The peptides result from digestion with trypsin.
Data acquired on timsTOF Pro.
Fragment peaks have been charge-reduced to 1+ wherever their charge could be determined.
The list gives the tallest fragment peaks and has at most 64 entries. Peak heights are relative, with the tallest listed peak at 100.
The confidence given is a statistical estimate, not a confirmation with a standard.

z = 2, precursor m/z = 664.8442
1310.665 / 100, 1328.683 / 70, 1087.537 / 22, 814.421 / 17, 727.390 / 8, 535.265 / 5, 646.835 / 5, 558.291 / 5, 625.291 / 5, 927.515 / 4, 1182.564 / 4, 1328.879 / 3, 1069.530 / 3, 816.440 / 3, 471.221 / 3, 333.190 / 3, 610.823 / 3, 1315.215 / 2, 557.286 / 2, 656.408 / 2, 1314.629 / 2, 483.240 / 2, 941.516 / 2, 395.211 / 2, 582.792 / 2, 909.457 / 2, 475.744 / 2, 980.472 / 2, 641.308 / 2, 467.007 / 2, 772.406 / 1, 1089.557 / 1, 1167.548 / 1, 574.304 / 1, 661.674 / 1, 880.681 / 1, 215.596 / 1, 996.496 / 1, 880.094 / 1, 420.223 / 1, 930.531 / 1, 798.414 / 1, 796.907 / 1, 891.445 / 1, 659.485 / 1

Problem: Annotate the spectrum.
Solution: 333.190 [y2] | 420.223 [y3] | 557.286 [y4] | 727.390 [y6] | 814.421 [y7] | 927.515 [y8] | 1087.537 [y9] | 772.406 [b7] | 909.457 [b8] | 996.496 [b9] | 1182.564 [b10] | 1069.530 [y9-H2O] | 535.265 [y9-H2O^2+] | 641.308 [b6-H2O] | 891.445 [b8-H2O] | 582.792 [b10-H2O^2+] | 1328.683 [precursor]

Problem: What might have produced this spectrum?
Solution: QIC[+57.0215]LSGLHSWK
Probability correct: 0.99

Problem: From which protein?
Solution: Carnitine O-palmitoyltransferase 1, liver isoform (Cpt1a, P97742), residues 30 to 40.